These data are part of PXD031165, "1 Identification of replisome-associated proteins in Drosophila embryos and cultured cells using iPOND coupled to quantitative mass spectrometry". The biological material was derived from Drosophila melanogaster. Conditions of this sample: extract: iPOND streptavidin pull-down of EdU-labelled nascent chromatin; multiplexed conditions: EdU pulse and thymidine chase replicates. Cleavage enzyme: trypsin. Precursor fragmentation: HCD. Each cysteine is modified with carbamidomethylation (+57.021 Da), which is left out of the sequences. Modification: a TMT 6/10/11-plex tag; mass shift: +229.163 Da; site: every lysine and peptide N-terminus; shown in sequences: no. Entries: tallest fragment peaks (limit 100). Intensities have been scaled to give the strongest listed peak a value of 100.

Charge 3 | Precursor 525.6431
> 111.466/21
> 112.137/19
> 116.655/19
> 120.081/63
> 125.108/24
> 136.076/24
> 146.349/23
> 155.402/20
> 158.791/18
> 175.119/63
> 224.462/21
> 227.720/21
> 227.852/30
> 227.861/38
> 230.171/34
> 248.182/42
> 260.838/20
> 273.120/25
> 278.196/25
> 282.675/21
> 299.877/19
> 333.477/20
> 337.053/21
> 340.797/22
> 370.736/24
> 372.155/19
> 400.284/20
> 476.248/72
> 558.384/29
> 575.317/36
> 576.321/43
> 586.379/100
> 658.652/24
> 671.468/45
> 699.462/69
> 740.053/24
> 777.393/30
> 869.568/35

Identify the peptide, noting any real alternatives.
LVGSLVAMVVSDR, probability 0.99

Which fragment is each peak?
{"y1+": 175.119, "y4+": 476.248, "y5+": 575.317, "y7+": 777.393, "b4+": 586.379, "b5+": 699.462, "b7+": 869.568, "y2-NH3+": 273.120, "a4+": 558.384, "a5+": 671.468, "intact tag": 230.171}

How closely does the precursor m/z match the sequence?
Calculated m/z: 525.6428; error: +0.6 ppm.

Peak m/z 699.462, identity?
At m/z 699.462: b5+, corresponding to the first 5 residues (LVGSL), charge 1+.